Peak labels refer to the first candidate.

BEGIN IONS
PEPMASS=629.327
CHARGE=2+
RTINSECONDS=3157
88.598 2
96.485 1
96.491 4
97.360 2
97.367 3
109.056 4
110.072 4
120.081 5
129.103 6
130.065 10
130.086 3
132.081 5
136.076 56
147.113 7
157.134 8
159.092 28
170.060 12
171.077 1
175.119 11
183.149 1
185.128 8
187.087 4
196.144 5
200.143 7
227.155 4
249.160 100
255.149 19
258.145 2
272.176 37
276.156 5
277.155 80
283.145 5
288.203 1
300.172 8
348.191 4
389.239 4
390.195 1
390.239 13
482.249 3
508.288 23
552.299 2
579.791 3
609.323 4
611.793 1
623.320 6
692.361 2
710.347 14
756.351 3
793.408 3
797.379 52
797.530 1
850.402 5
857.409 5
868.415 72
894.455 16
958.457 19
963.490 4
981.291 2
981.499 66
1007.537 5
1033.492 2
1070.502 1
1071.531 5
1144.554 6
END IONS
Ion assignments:
* 175.12 = y1 +R
* 288.20 = y2 +L
* 508.29 = y4 +GY
* 623.32 = y5 +D
* 710.35 = y6 +S
* 797.38 = y7 +S
* 868.42 = y8 +A
* 981.50 = y9 +L
* 1144.55 = y10 +Y
* 277.16 = b2 +LY
* 390.24 = b3 +L
* 850.40 = y8-H2O
* 963.49 = y9-H2O
* 482.25 = y9-H2O++
* 249.16 = a2
* 157.13 = internal LA-CO
* 185.13 = internal LA
* 348.19 = internal YLA
* 136.08 = immonium Y
Potential peptides:
1. LYLASSDGYLR: 99%
Chemical formula: C57H88N14O18; Share of listed intensity explained: 66%; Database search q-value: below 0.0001; From protein: Pyrrolo-quinoline quinone (Pden_2426, A1B4R9); Protein positions: 387-397; Neutral mass: 1256.639 Da

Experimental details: The sample was taken from Paracoccus denitrificans SD1. Digested with trypsin. The spectra come from Orbitrap Exploris 480, and fragmentation was by HCD.